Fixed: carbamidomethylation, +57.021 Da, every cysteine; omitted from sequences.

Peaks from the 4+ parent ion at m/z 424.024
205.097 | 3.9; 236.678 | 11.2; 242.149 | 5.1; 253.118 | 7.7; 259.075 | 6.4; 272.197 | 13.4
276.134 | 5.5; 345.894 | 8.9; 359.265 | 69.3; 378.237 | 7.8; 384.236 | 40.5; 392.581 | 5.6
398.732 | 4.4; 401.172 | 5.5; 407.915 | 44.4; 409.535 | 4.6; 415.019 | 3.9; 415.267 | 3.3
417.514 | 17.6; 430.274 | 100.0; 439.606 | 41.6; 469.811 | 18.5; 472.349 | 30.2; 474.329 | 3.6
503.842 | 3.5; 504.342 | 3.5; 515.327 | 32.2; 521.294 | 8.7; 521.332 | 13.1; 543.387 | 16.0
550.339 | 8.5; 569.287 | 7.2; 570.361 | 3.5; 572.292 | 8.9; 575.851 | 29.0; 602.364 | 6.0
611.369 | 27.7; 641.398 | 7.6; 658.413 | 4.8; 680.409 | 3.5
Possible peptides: {"DKVKRLVVPDALKVL": "90%"}
Modified residues: none
Calculated mass: 1692.0662 Da
Bonds covered: 6 of 14
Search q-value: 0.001
Peak assignments:
- 236.678: y4++
- 272.197: y5++
- 345.894: b9+++
- 359.265: y3
- 378.237: y7++
- 384.236: b10+++
- 407.915: b11+++
- 469.811: b8++
- 472.349: y4
- 521.332: b14+++
- 543.387: y5
- 575.851: b10++
- 602.364: b11-H2O++
- 611.369: b11++
- 658.413: y6

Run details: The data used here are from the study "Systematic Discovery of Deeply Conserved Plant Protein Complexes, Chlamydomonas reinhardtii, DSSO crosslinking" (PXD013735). Sample origin: Chlamydomonas reinhardtii. Sample conditions: run type: fraction series; strain: UTEX 90; material: whole-cell native extract; treatment: DSSO crosslinking (0.5 mM, 1 hour); extract: size exclusion chromatography fraction of native extract; fraction: SEC fraction 15. Proteins were subjected to digestion with chymotrypsin. Fragmentation was carried out by CID, with Orbitrap Fusion Lumos as the instrument.